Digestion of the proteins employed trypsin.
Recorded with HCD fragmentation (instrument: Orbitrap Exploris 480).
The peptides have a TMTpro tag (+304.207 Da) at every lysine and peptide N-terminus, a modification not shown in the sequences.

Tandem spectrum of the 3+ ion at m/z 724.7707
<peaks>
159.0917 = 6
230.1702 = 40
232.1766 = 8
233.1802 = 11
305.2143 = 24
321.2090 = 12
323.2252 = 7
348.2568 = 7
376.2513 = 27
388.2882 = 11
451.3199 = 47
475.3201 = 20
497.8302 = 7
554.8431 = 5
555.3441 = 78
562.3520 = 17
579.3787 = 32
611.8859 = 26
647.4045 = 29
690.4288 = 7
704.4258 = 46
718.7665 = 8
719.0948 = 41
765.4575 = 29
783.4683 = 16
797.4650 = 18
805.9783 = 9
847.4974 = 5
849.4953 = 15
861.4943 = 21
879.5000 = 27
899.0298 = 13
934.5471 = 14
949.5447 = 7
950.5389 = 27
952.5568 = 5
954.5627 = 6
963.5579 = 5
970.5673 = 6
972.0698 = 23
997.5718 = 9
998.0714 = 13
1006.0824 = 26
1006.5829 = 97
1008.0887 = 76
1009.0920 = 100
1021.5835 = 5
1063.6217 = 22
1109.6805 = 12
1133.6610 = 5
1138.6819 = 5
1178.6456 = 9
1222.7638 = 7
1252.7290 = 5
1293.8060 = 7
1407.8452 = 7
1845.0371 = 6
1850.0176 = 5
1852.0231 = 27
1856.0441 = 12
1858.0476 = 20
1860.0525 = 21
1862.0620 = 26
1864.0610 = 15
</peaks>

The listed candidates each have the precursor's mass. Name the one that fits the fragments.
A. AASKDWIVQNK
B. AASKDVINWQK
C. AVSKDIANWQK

Final answer: C, AVSKDIANWQK.

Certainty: secure
Peak identities: 555.3441 -> b5++ | 451.3199 -> y1 | 704.4258 -> b8++ | 719.0948 -> precursor-NH3+++ | 579.3787 -> y2 | 647.4045 -> b7++ | 765.4575 -> y3 | 879.5000 -> y4 | 950.5389 -> y5 | 376.2513 -> b1 | 611.8859 -> b6++ | 305.2143 -> intact tag | 1063.6217 -> y6 | 861.4943 -> b10++ | 475.3201 -> b2 | 797.4650 -> b9++ | 562.3520 -> b3 | 849.4953 -> y9++ | 899.0298 -> y10++ | 1109.6805 -> b5 | 1178.6456 -> y7 | 805.9783 -> y8++ | 718.7665 -> precursor-H2O+++ | 348.2568 -> a1 | 497.8302 -> b4++ | 1407.8452 -> b8 | 1293.8060 -> b7 | 1222.7638 -> b6 | 159.0917 -> immonium W